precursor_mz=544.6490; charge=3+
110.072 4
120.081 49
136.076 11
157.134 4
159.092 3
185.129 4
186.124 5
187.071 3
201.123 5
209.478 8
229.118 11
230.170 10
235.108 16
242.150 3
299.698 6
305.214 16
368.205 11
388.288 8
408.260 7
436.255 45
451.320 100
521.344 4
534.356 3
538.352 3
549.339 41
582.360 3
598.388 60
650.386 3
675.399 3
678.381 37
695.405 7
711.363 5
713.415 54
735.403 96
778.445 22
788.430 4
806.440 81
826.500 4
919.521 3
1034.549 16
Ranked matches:
* [TMTpro]-MIEGALDFK[TMTpro] 99%
Modifications: a TMTpro tag on the N-terminus and a TMTpro tag on K9 | Theoretical neutral mass: 1630.9250 Da | Error: +0.1 ppm | Intensity explained: 88% | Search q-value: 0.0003 | Protein: Carnitine O-acetyltransferase (CRAT, A0A9F2RDZ1) | Organism: Python bivittatus | Neutral mass: 1630.925 Da | Order not shown by the fragments: none
Labelled peaks: 120.081 -> immonium F, 157.134 -> int AL-28, 185.129 -> int AL, 187.071 -> int EG, 201.123 -> int LD-28, 229.118 -> int LD, 242.150 -> int GAL, 299.698 -> y2^2, 305.214 -> intact tag, 408.260 -> a1, 436.255 -> b1, 451.320 -> y1, 521.344 -> a2, 549.339 -> b2, 598.388 -> y2, 650.386 -> a3, 678.381 -> b3, 695.405 -> y3-18, 713.415 -> y3, 735.403 -> b4, 778.445 -> a5, 788.430 -> b5-18, 806.440 -> b5, 826.500 -> y4, 919.521 -> b6, 1034.549 -> b7

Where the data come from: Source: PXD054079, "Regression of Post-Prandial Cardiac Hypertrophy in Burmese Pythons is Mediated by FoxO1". This sample is of Python bivittatus origin. Recorded for this sample: material: heart ventricle tissue; mixed: pooled feeding timepoints (TMT multiplex). Proteolysis: trypsin. Spectra from Q Exactive HF-X. Where isotope peaks gave a fragment's charge, it was converted to its singly charged m/z.